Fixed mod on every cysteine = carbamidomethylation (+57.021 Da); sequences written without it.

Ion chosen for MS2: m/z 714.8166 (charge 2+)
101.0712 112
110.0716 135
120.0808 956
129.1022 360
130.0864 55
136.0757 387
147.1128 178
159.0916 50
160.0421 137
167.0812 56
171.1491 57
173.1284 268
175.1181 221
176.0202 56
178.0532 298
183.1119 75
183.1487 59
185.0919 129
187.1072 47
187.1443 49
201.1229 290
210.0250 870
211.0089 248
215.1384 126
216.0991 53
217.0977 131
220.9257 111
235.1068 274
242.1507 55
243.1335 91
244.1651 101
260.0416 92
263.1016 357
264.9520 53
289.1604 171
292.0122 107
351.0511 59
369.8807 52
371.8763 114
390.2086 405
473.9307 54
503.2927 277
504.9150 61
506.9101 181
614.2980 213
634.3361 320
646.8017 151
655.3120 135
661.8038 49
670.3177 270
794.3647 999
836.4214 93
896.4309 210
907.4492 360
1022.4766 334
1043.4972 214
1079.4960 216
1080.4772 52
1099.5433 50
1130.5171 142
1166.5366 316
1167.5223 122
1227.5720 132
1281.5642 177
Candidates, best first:
1. FDSGN[Deamidated]LCMITGGR, probability 99%
PTMs: deamidation on N5
Elemental formula: C58H93N17O21S2
Calculated monoisotopic mass: 1427.6173 Da
Precursor mass error: +0.9 ppm
Intensity explained: 45%
Backbone bonds with an ion: 11 of 12
Protein match: Small ribosomal subunit protein eS4 (RpS4, P41042)
Species: Drosophila melanogaster
Stretches of unproven order: none
Fragment assignments:
101.0712 112 unknown
110.0716 135 unknown
120.0808 956 immonium F
129.1022 360 unknown
130.0864 55 unknown
136.0757 387 unknown
147.1128 178 unknown
159.0916 50 unknown
160.0421 137 unknown
167.0812 56 unknown
171.1491 57 unknown
173.1284 268 unknown
175.1181 221 y1
176.0202 56 unknown
178.0532 298 unknown
183.1119 75 unknown
183.1487 59 unknown
185.0919 129 unknown
187.1072 47 unknown
187.1443 49 internal-IT-CO
201.1229 290 unknown
210.0250 870 unknown
211.0089 248 unknown
215.1384 126 internal-IT
216.0991 53 internal-TGG
217.0977 131 unknown
220.9257 111 unknown
235.1068 274 a2
242.1507 55 unknown
243.1335 91 unknown
244.1651 101 unknown
260.0416 92 unknown
263.1016 357 b2
264.9520 53 unknown
289.1604 171 y3
292.0122 107 unknown
351.0511 59 unknown
369.8807 52 unknown
371.8763 114 unknown
390.2086 405 y4
473.9307 54 unknown
503.2927 277 y5
504.9150 61 unknown
506.9101 181 unknown
614.2980 213 unknown
634.3361 320 y6
646.8017 151 unknown
655.3120 135 unknown
661.8038 49 unknown
670.3177 270 unknown
794.3647 999 y7
836.4214 93 unknown
896.4309 210 unknown
907.4492 360 y8
1022.4766 334 y9
1043.4972 214 unknown
1079.4960 216 y10
1080.4772 52 unknown
1099.5433 50 unknown
1130.5171 142 unknown
1166.5366 316 y11
1167.5223 122 unknown
1227.5720 132 unknown
1281.5642 177 y12

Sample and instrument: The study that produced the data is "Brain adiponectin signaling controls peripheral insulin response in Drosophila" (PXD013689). The sample originates from Drosophila melanogaster. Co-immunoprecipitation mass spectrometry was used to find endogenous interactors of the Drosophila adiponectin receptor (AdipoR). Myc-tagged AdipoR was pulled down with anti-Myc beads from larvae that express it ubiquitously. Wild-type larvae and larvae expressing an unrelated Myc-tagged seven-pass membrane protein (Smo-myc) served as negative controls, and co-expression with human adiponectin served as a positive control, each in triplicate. Proteins were proteolysed with trypsin. For these measurements the instrument was Q Exactive.